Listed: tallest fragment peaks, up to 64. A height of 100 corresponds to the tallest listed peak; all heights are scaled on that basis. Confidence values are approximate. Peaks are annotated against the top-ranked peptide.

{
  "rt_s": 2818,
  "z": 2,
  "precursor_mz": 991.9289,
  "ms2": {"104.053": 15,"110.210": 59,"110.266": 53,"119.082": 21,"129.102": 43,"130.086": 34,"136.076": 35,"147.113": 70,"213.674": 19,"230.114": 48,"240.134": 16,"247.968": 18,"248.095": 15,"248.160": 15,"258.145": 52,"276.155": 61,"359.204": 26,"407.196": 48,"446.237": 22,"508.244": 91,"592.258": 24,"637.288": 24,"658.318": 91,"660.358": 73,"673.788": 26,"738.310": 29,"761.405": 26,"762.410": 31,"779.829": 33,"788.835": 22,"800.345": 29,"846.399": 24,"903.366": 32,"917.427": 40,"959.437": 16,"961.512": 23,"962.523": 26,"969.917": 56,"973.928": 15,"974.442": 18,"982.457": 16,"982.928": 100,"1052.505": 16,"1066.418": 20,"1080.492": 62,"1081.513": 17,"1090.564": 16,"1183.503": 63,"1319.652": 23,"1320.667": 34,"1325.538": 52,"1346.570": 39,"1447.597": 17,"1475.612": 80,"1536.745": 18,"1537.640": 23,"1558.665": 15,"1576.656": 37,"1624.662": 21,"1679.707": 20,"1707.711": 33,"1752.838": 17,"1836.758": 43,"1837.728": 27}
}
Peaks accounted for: 147.113 y1 +K; 276.155 y2 +E; 407.196 y3 +M; 508.244 y4 +T; 637.288 y5 +E; 800.345 y6 +Y; 903.366 y7 +C; 1066.418 y8 +Y; 1325.538 y11 +TSA; 1537.640 y13 +PD; 1624.662 y14 +S; 359.204 b3 +TTR; 446.237 b4 +S; 658.318 b6 +PD; 846.399 b8 +TS; 917.427 b9 +A; 1080.492 b10 +Y; 1183.503 b11 +C; 592.258 b11^2; 1346.570 b12 +Y; 673.788 b12^2; 1475.612 b13 +E; 738.310 b13^2; 1576.656 b14 +T; 788.835 b14^2; 1707.711 b15 +M; 1836.758 b16 +E; 129.102 y1-18; 130.086 y1-17; 258.145 y2-18; 1558.665 b14-18; 779.829 b14-18^2; 1052.505 a10; 1679.707 a15; 982.928 precursor-18^2; 104.053 Imm-M; 136.076 Imm-Y
Suggested sequence: TTRSPDTSAYCYETMEK
Confidence: 99%
Elemental formula: C82H127N21O32S2
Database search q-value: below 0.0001
Organism: Mus musculus
Stretches of unproven order: T1-R3, P5-D6, T7-S8

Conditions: The sample is from Mus musculus. Proteolysis: trypsin. Recorded with HCD fragmentation (instrument: Q Exactive HF).